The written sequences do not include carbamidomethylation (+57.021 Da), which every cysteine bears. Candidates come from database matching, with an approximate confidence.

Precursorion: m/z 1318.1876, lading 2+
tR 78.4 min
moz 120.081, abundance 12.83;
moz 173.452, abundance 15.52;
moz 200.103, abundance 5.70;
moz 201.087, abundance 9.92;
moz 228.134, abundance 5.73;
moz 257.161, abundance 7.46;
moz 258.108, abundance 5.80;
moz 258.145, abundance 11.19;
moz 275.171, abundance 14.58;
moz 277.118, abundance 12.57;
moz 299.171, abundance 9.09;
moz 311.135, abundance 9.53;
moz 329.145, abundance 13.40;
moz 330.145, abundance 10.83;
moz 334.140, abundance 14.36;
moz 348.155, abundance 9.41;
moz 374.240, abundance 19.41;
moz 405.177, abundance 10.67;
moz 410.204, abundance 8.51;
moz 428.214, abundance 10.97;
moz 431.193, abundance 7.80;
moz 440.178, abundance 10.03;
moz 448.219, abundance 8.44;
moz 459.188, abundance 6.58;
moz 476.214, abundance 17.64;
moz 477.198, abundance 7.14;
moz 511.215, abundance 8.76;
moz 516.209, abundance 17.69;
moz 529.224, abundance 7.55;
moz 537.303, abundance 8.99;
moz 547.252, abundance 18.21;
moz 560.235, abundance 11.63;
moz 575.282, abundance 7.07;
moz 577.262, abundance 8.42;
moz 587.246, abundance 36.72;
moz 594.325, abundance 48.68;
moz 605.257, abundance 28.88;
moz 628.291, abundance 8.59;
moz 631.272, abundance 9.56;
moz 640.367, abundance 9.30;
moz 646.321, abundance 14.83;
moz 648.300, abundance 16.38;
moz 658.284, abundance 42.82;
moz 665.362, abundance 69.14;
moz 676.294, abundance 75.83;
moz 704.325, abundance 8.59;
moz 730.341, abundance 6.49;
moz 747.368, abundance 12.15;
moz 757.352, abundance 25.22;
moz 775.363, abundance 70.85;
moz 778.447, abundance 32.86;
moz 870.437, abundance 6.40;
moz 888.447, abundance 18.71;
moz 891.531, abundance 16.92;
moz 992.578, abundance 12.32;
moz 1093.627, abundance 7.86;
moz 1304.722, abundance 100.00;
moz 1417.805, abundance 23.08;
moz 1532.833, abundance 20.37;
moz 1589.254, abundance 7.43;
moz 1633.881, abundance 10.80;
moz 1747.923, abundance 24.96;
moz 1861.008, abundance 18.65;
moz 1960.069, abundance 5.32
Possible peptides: {"EAFEGAAVINTDLPNTTLIAGYVQK": "secure"}
Calculated mass: 2634.3541 Da; Mass error: +2.5 ppm; Explained intensity: 84%; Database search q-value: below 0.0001; Source protein: Outer membrane porin (SMUL_0636, A0AA86AJX8); Residues: 147-171; Organism: Sulfurospirillum multivorans; Order not fixed by the main ion series: E1-A2, G5-A6, P14-N15, Q24-K25
Interpreted peaks:
mz,ion
120.081,F immonium
200.103,internal GAA
201.087,b2
228.134,internal IN
257.161,y2-H2O
258.108,internal EGA
258.145,y2-NH3
275.171,y2
277.118,internal FE
299.171,internal GAAV
329.145,internal EGAA
330.145,b3-H2O
334.140,internal FEG
348.155,b3
374.240,y3
405.177,internal AFEG
448.219,internal GYVQ
459.188,b4-H2O
477.198,b4
516.209,b5-H2O
537.303,y4
577.262,a6
587.246,b6-H2O
594.325,y5
605.257,b6
640.367,internal PNTTLI
648.300,a7
658.284,b7-H2O
665.362,y6
676.294,b7
747.368,a8
757.352,b8-H2O
775.363,b8
778.447,y7
870.437,b9-H2O
888.447,b9
891.531,y8
992.578,y9
1093.627,y10
1304.722,y12
1417.805,y13
1532.833,y14
1633.881,y15
1747.923,y16
1861.008,y17
1960.069,y18

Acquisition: The study's record names Sulfurospirillum multivorans and Sulfurospirillum cavolei NBRC 109482. Cells lysed by bead mill; crude extract run briefly into SDS gel, band excised, reduced, alkylated, trypsin digested, ZipTip desalted; nano-LC C18 90 min gradient, Orbitrap Fusion DDA with HCD. Recorded for this sample: material: cells; extract: crude extract, short SDS gel cleanup. The proteins underwent trypsin digestion. How were the spectra acquired? On Orbitrap Fusion, using HCD.